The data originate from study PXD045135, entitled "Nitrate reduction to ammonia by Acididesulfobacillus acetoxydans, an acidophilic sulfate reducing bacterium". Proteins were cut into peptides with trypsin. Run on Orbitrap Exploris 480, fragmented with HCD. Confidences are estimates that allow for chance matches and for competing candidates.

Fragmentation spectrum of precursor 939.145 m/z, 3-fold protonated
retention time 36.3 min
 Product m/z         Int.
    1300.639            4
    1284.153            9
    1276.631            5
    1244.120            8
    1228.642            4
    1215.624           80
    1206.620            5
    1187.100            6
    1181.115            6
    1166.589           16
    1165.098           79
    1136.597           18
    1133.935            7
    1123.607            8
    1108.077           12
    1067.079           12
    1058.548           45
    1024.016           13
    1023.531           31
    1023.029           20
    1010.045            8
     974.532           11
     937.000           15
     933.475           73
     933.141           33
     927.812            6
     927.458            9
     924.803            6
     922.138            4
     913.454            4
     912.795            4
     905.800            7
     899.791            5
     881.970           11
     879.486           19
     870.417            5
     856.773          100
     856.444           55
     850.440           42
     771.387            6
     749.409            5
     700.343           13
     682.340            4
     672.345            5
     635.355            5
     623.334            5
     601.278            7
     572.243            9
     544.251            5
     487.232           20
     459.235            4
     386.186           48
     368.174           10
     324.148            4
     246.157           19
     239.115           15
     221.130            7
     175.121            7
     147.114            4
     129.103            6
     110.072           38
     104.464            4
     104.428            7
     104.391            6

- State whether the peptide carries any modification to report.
  Modifications to report: none.

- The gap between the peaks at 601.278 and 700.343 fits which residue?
  The peaks are 99.065 apart, matching valine (V) with residue mass 99.068.

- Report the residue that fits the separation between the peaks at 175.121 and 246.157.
  Peak-to-peak difference 71.036; matches alanine (A), residue mass 71.037.

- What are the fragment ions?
  175.121 is y1, 246.157 is y2, 635.355 is y5, 623.334 is y10++, 879.486 is y15++, 937.000 is y16++, 1023.029 is y18++, 1058.548 is y19++, 1108.077 is y20++, 1136.597 is y21++, 1165.098 is y22++, 1215.624 is y23++, 1284.153 is y24++, 856.444 is y24+++, 386.186 is b3, 487.232 is b4, 544.251 is b5, 601.278 is b6, 700.343 is b7, 771.387 is b8, 1228.642 is y10-NH3, 1206.620 is y23-H2O++, 368.174 is b3-H2O, 682.340 is b7-H2O, 1276.631 is b24-H2O++, 221.130 is a2, 459.235 is a4, 933.141 is prec-H2O+++, 933.475 is prec-NH3+++, 239.115 is int HT, 110.072 is imm H, 856.773 is y24+++ M+1, 1023.531 is y18++ M+1

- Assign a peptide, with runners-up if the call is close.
  TFHTGGVAGDDITQGLPRVEELFEAR
ID confidence: 0.99